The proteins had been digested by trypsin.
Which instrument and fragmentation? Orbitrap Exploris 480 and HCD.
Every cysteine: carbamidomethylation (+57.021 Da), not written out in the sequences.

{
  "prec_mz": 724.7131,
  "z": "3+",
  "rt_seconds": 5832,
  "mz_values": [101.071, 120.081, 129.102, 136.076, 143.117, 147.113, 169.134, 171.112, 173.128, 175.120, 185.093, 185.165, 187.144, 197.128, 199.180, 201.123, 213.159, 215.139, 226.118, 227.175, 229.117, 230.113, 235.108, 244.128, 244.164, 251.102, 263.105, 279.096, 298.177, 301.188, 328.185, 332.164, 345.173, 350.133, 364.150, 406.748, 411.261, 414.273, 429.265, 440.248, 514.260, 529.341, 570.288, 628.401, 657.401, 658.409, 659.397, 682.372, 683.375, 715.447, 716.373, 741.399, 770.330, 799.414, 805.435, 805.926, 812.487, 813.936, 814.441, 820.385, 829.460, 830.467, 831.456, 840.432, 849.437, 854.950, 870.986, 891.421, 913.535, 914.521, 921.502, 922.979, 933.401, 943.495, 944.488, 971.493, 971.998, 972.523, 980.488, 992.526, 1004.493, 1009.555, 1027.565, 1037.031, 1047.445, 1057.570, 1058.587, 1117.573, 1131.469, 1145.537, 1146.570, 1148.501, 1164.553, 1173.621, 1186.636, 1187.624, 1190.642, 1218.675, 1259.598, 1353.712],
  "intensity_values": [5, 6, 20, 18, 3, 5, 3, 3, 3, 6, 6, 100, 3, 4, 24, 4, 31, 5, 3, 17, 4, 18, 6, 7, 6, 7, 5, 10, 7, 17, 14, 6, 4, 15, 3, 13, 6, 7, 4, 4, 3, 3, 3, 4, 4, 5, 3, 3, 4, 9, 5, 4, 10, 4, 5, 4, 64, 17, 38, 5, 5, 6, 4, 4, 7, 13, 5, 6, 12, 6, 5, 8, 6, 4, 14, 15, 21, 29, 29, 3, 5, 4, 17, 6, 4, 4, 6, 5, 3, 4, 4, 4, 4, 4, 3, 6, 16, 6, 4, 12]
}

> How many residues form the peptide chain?
It has 19 residues.

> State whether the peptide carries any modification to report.
No modifications to list.

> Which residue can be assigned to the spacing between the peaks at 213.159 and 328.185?
The residue mass of aspartate (D) is 115.027, which matches the gap of 115.026.

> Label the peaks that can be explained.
{"147.113": "y1 +K", "244.164": "y2 +P", "301.188": "y3 +G", "414.273": "y4 +I", "628.401": "y6 +TL", "715.447": "y7 +S", "812.487": "y8 +P", "406.748": "y8^2", "913.535": "y9 +T", "1027.565": "y10 +N", "1190.642": "y11 +Y", "1353.712": "y12 +Y", "741.399": "y13^2 +K", "849.437": "y15^2 +TD", "922.979": "y16^2 +F", "980.488": "y17^2 +D", "1037.031": "y18^2 +I", "213.159": "b2 +VI", "328.185": "b3 +D", "1145.537": "b9", "1259.598": "b10 +N", "129.102": "y1-H2O", "1009.555": "y10-H2O", "1173.621": "y11-NH3", "840.432": "y15-H2O^2", "971.493": "y17-H2O^2", "1004.493": "b18-H2O^2", "185.165": "a2", "143.117": "int. IG-CO", "171.112": "int. IG", "185.093": "int. PS", "187.144": "int. TL-CO", "197.128": "int. TL-H2O", "199.180": "int. LI-CO", "201.123": "int. ID-CO", "215.139": "int. TL", "227.175": "int. LI", "229.117": "int. ID", "235.108": "int. DF-CO", "244.128": "int. DK", "263.105": "int. DF", "364.150": "int. DFT", "120.081": "immonium F", "136.076": "immonium Y", "971.998": "y17-H2O^2 13C"}

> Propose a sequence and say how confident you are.
1. VIDFTDKYYNTPSTLIGPK, confident, 99%

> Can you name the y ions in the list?
y1, y2, y3, y4, y6, y7, y8, y9, y10, y11, y12, y13, y15, y16, y17 and y18.

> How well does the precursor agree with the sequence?
The m/z calculates to 724.7123, so the error is +1.1 ppm.